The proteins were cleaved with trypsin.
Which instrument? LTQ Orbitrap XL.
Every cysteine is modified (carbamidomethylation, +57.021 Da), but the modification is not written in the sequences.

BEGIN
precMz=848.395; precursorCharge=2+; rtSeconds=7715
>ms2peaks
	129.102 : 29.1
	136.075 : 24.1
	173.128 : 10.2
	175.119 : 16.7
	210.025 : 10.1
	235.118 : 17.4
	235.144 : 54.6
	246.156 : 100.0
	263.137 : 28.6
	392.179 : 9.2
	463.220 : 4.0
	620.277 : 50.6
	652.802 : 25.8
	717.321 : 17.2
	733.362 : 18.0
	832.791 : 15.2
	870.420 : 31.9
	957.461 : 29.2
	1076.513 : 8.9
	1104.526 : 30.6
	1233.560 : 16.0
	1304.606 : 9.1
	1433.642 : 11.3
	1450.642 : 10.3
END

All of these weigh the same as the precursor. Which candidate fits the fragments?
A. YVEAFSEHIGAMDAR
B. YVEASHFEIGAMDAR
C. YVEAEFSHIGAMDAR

Answer C: YVEAEFSHIGAMDAR. The counts of b and y ions that match are 15 for A, 14 for B and 17 for C.

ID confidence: high, 99%
Identified fragments: imm Y 136.075 | y1 175.119 | a2 235.144 | y2 246.156 | b2 263.137 | b3 392.179 | b4 463.220 | y6 620.277 | y12++ 652.802 | y13++ 717.321 | y7 733.362 | y8 870.420 | y9 957.461 | b9 1076.513 | y10 1104.526 | y11 1233.560 | y12 1304.606 | y13 1433.642 | b13 1450.642